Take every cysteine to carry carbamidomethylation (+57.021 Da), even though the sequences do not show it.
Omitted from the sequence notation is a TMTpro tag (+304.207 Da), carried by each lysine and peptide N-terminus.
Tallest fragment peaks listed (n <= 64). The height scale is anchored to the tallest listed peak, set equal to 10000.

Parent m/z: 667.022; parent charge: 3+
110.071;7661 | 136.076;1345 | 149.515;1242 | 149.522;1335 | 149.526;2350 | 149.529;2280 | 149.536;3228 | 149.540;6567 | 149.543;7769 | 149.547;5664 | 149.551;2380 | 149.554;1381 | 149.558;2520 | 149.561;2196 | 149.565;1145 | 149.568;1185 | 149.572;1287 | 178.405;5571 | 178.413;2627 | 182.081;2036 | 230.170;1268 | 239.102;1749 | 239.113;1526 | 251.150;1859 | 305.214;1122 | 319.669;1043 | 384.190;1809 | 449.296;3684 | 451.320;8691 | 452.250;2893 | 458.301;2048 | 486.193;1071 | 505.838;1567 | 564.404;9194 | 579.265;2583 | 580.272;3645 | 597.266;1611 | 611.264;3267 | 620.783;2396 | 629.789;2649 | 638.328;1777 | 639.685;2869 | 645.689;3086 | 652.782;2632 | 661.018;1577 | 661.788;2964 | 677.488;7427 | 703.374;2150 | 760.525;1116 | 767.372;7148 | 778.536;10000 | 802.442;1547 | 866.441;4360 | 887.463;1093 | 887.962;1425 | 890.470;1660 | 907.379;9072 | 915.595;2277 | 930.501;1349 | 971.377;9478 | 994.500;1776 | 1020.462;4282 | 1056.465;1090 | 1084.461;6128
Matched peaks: 778.536: y4, 971.377: b5, 564.404: y2, 907.379: b5-CH4SO, 451.320: y1, 110.071: imm(H), 677.488: y3, 1084.461: b6, 1020.462: b6-CH4SO, 449.296: y5-H2O++, 580.272: b2, 611.264: b7++, 645.689: prec-CH4SO+++, 661.788: b8++, 652.782: b8-H2O++, 915.595: y5, 458.301: y5++, 251.150: int IH, 661.018: prec-H2O+++, 505.838: y6-H2O++, 239.113: int HT, 305.214: intact tag, 760.525: y4-H2O, 1056.465: a6
Putative IDs: {"CDM[Oxidation]EDIHTLLK": "99%"}
Modified residues: oxidation on M3
Calculated mass: 1998.0411 Da
Share of listed intensity explained: 51%
Backbone bonds with an ion: 7 of 10
Protein match: TBC1 domain family member 4 (TBC1D4, O60343)
Observed mass: 1998.044 Da
Residues whose order the peaks leave open: C1-D2, M3-D5

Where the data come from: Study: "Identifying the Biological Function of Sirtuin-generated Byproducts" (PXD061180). Sample: Homo sapiens. Experimental condition: strain: HCT116; material: cell lysate; extract: soluble fraction after 48-58 °C heat gradient; multiplexed treatments: water control, O-acetyl-ADP-ribose, ADP-ribose, nicotinamide, NAD, AMP (1 mM each). Enzyme: trypsin. MS2 spectra: HCD, acquired on Orbitrap Fusion Lumos.